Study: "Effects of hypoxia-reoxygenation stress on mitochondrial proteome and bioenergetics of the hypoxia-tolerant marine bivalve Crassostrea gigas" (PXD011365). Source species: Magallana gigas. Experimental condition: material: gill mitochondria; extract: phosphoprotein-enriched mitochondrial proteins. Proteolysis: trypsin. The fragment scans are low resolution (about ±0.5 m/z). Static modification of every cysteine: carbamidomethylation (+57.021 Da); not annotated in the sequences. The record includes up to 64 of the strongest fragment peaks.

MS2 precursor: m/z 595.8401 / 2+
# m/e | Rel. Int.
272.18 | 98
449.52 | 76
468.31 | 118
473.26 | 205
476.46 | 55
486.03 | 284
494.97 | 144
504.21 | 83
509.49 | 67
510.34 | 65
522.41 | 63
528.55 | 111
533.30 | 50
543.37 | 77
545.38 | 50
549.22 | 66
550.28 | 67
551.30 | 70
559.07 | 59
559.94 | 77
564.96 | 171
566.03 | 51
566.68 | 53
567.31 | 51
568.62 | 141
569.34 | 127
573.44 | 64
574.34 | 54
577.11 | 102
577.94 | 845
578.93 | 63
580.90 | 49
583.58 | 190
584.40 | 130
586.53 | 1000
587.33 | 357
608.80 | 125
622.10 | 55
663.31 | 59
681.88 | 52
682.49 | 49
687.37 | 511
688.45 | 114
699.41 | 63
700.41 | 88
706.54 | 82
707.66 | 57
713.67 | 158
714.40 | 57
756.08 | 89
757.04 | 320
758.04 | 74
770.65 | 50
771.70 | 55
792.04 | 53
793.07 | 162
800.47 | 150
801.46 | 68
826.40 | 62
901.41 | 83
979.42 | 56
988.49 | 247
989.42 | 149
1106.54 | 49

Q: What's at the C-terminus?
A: Arginine (R).

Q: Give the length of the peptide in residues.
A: Length: 11 residues.

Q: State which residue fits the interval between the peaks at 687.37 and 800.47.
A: The residue mass of leucine or isoleucine (L/I) is 113.08, which matches the gap of 113.10.

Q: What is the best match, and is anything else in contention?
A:
#1 TTSTLTINALR [secure]

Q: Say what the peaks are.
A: y4 (473.26), y6 (687.37), y7 (800.47), y8 (901.41), y9 (988.49), y9(2+) (494.97), y10(2+) (545.38), b5 (504.21), y5-NH3 (569.34), b3-H2O (272.18), b7-H2O (700.41), y6 iso1 (688.45), y7 iso1 (801.46), y9 iso1 (989.42)

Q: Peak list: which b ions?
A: b5.

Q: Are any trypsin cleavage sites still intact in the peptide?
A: None were missed.

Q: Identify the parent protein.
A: Protocadherin Fat 4 (CGI_10011029, K1QB61), residues 4347 to 4357.